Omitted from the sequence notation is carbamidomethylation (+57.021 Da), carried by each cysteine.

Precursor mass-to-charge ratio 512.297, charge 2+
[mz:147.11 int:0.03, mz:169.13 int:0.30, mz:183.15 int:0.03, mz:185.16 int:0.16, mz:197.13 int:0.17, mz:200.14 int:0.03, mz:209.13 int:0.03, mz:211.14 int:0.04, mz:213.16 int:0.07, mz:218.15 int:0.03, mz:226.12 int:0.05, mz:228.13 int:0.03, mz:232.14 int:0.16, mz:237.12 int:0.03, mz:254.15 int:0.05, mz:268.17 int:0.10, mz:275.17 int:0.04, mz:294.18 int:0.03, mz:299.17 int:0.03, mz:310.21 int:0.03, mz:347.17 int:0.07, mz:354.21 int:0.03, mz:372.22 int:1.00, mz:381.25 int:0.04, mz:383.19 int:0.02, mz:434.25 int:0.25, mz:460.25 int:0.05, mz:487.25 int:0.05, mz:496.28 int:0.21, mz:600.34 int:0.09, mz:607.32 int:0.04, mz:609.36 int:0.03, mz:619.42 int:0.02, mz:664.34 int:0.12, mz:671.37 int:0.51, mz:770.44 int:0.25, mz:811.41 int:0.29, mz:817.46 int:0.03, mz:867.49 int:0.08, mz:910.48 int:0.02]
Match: [Carbamyl]-LPVALDPGAK - 99%
PTMs: carbamylation on the N-terminus; Elemental formula: C46H78N12O14; Monoisotopic mass: 1022.5760 Da; Cleavages seen: 9 of 9; Protein: Dolichyl-diphosphooligosaccharide--protein glycosyltransferase subunit 1 (RPN1, P04843); Residues: 117-126; Species: Homo sapiens; Measured neutral mass: 1022.579 Da; Residues the ladder does not order: none
Peaks accounted for: y1 = 147.11 | internal-PV-CO = 169.13 | internal-PV = 197.13 | y2-H2O = 200.14 | y2 = 218.15 | internal-PGA = 226.12 | b2 = 254.15 | internal-PVA = 268.17 | y3 = 275.17 | y4-H2O = 354.21 | y4 = 372.22 | internal-PVAL = 381.25 | internal-LDPG = 383.19 | y9²⁺ = 434.25 | y5 = 487.25 | internal-PVALD = 496.28 | y6 = 600.34 | y7 = 671.37 | y8 = 770.44 | y9 = 867.49

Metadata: Source organism: Homo sapiens. Sample details: strain: NB4; material: cells; medium: RPMI-1640; method: label-free nanoLC-MS/MS, Q Exactive, Top10 HCD. Digestion of the proteins employed trypsin. Which fragmentation method? HCD.